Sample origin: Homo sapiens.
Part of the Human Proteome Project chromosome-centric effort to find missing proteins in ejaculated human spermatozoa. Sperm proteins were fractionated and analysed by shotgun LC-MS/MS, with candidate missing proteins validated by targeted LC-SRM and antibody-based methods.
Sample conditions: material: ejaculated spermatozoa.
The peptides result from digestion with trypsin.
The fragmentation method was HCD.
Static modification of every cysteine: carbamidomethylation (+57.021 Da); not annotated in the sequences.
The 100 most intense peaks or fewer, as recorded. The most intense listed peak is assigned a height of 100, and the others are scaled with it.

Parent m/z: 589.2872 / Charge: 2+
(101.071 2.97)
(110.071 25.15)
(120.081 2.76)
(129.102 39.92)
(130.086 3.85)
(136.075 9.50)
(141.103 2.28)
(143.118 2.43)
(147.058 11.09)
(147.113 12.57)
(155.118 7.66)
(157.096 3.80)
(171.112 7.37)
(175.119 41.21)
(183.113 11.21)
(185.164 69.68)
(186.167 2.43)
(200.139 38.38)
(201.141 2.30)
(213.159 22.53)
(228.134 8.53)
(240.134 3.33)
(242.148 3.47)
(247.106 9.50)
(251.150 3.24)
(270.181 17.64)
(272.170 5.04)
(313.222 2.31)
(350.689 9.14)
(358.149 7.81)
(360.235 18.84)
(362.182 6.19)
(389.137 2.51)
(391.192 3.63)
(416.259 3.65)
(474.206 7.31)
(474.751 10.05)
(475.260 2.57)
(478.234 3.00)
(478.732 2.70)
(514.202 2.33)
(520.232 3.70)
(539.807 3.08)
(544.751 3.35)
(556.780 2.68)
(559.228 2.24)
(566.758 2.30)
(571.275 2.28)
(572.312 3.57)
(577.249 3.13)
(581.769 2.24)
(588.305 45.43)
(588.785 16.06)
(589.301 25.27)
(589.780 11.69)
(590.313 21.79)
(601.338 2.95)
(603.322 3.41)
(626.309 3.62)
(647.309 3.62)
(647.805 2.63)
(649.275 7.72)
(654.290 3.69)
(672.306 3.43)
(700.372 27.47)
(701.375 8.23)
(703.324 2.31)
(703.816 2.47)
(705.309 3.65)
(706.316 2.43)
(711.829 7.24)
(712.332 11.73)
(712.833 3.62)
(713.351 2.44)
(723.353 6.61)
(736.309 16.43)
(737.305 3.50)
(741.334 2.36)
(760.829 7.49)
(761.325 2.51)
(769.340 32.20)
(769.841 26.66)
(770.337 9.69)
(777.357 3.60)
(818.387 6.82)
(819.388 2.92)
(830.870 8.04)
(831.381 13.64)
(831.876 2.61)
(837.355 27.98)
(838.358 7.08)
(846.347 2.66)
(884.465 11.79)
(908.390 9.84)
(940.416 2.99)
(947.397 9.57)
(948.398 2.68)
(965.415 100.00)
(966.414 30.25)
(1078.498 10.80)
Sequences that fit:
1. VLGATSEESER: confident
Modifications: none; Error: -2.0 ppm; Bonds covered: 9 of 10; Measured neutral mass: 1176.560 Da; Order not shown by the fragments: S9-E10
Peak labels: y1 175.119; a2 185.164; a2 iso1 186.167; b2 213.159; LGA internal 242.148; b3 270.181; y3 391.192; y9-H2O++ 474.206; y4 520.232; y5 649.275; y6 736.309; y6 iso1 737.305; y7 837.355; y7 iso1 838.358; y8 908.390; y9-H2O 947.397; y9-H2O iso1 948.398; y9 965.415; y9 iso1 966.414; y10 1078.498